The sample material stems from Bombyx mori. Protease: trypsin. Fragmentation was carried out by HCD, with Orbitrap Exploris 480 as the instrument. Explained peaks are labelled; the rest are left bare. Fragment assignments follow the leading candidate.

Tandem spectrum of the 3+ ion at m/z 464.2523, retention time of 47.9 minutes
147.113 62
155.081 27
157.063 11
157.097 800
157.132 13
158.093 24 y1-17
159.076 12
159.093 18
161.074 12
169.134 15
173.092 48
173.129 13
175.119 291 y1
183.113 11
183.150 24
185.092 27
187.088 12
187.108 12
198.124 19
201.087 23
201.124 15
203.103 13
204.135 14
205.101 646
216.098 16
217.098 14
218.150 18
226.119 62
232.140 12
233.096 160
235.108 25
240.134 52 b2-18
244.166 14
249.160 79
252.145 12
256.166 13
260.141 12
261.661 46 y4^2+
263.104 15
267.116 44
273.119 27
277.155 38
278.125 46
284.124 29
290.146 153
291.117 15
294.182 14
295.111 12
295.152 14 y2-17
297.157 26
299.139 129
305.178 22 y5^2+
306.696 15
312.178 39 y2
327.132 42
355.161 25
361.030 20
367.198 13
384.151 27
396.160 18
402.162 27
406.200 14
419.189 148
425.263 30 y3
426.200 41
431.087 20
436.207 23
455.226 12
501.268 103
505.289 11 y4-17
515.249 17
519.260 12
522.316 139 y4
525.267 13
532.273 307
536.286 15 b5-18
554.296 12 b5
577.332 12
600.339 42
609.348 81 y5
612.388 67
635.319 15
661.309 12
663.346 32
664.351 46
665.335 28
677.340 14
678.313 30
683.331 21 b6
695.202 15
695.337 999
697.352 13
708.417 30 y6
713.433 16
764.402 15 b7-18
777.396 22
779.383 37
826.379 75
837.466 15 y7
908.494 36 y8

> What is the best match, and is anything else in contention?
EKPQAEVSPIHR
Match probability: 99%

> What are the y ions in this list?
y1, y2, y3, y4, y5, y6, y7 and y8.

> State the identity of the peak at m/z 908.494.
You are looking at y8 at m/z 908.494, which corresponds to the last 8 residues (AEVSPIHR), charge 1+.

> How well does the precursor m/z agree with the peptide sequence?
Taking 464.2528 as the calculated m/z, the error equals -1.0 ppm.

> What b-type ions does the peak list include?
b5 and b6.